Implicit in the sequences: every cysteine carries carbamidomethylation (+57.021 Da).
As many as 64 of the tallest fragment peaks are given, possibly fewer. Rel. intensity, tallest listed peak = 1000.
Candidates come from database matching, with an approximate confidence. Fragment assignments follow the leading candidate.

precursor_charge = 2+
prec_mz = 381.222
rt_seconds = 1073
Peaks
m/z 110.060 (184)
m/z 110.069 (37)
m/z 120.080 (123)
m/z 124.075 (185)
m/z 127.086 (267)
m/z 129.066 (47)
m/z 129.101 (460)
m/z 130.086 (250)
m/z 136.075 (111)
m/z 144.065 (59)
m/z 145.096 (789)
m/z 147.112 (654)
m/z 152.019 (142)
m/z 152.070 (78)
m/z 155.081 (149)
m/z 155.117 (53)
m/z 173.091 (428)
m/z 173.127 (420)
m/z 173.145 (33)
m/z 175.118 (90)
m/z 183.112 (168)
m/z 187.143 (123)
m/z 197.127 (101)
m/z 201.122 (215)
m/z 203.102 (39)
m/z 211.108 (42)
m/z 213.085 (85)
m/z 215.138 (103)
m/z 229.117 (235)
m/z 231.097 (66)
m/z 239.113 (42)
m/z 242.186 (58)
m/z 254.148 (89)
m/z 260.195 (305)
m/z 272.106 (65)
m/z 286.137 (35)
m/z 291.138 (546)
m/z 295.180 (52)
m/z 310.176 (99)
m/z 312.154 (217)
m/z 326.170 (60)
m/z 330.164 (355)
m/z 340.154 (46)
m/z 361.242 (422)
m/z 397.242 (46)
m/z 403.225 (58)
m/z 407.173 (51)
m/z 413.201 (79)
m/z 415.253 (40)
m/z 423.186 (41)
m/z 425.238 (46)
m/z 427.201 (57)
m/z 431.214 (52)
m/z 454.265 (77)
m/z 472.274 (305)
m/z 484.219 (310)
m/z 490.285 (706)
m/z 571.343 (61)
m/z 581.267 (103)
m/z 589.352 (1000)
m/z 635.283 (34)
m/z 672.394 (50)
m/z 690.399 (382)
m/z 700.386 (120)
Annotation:
m/z 147.112: y1+ +K
m/z 260.195: y2+ +L
m/z 361.242: y3+ +T
m/z 490.285: y4+ +E
m/z 589.352: y5+ +V
m/z 295.180: y5++
m/z 690.399: y6+ +T
m/z 173.091: b2+ +AT
m/z 129.101: y1-H2O+
m/z 130.086: y1-NH3+
m/z 242.186: y2-H2O+
m/z 472.274: y4-H2O+
m/z 571.343: y5-H2O+
m/z 672.394: y6-H2O+
m/z 155.081: b2-H2O+
m/z 254.148: b3-H2O+
m/z 145.096: a2+
m/z 173.127: internal TV-CO
m/z 183.112: internal TV-H2O
m/z 187.143: internal TL-CO
m/z 197.127: internal TL-H2O
m/z 201.122: internal TV
m/z 203.102: internal ET-CO
m/z 211.108: internal VE-H2O
m/z 213.085: internal ET-H2O
m/z 215.138: internal TL
m/z 229.117: internal VE
m/z 231.097: internal ET
m/z 312.154: internal TVE-H2O
m/z 330.164: internal TVE
m/z 431.214: internal TVET
ID: ATVETLK (very strong)
Modified residues: none
Chemical formula: C33H60N8O12
Calculated mass: 760.4331 Da
Intensity explained: 71%
Residues whose order the peaks leave open: none

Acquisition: Digestion: trypsin. Which instrument and fragmentation? Orbitrap Exploris 480 and HCD.